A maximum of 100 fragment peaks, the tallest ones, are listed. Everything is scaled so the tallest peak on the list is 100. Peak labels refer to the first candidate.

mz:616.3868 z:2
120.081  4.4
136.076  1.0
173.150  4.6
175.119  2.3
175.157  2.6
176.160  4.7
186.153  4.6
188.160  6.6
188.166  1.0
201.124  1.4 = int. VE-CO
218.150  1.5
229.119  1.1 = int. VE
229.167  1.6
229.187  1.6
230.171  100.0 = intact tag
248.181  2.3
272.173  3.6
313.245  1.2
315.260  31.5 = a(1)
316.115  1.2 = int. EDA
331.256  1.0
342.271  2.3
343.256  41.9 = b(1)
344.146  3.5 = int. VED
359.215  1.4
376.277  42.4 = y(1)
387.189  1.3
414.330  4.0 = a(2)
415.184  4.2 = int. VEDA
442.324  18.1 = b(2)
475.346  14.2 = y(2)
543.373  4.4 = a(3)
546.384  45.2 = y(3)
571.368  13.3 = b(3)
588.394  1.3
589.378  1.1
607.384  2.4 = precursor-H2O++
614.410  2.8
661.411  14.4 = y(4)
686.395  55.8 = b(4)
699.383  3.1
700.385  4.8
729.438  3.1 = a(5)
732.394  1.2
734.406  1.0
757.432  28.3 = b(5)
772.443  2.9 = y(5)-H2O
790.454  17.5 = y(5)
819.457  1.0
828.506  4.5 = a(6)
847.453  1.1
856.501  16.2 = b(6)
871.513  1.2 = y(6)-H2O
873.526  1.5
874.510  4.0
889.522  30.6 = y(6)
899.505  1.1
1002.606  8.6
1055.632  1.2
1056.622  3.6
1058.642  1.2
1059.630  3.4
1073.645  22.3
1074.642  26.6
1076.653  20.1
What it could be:
- [+229.1629]-IVEDAVK[+229.1629] (confidence 99%)
Modifications: a TMT 6/10/11-plex tag on the N-terminus and a TMT 6/10/11-plex tag on K7
Precursor error: +0.1 ppm
Intensity explained: 76%
Cleavages seen: 6 of 6
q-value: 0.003
Order not fixed by the main ion series: none

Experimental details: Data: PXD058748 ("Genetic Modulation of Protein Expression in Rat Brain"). Derived from Rattus norvegicus. The sample: material: whole brain. The sample was digested using trypsin. Instrument and fragmentation method: Orbitrap Fusion, HCD.